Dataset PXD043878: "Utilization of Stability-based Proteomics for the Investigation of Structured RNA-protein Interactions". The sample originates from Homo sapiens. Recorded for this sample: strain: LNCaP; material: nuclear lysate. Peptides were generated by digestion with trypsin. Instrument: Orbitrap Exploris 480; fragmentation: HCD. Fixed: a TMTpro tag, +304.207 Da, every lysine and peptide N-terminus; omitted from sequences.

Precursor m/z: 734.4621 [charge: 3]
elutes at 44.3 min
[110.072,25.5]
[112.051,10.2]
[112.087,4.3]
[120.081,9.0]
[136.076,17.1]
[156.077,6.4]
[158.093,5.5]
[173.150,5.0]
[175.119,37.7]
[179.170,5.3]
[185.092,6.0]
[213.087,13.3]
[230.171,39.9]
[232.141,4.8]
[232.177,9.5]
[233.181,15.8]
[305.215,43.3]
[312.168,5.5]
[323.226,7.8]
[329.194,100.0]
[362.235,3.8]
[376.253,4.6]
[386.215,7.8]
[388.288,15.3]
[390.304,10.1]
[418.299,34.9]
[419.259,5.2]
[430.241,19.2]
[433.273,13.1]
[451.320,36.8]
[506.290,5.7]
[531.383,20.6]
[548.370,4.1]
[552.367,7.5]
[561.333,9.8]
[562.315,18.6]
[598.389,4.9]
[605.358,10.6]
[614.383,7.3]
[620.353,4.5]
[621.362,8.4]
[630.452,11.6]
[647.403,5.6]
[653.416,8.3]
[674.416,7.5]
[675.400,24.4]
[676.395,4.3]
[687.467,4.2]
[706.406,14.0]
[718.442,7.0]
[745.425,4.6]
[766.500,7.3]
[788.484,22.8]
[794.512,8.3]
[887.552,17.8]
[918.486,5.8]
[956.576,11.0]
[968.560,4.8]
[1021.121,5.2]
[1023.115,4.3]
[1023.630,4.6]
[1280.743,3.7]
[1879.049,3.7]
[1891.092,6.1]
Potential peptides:
  LLVGNKSDLTTK (high)
PTMs: only the fixed ones; Chemical formula: C80[13C]21H176N18[15N]6O28; Theoretical neutral mass: 2200.3613 Da; Error: +1.5 ppm; Share of listed intensity explained: 24%; Bonds covered: 9 of 11; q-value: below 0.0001; Measured neutral mass: 2200.364 Da; Order not fixed by the main ion series: N5-K6, S7-D8
Peak annotations: 305.215: cleaved tag; 390.304: a1; 418.299: b1; 451.320: y1; 531.383: b2; 552.367: y2; 630.452: b3; 653.416: y3; 687.467: b4; 718.442: b8^2; 766.500: y4; 968.560: y6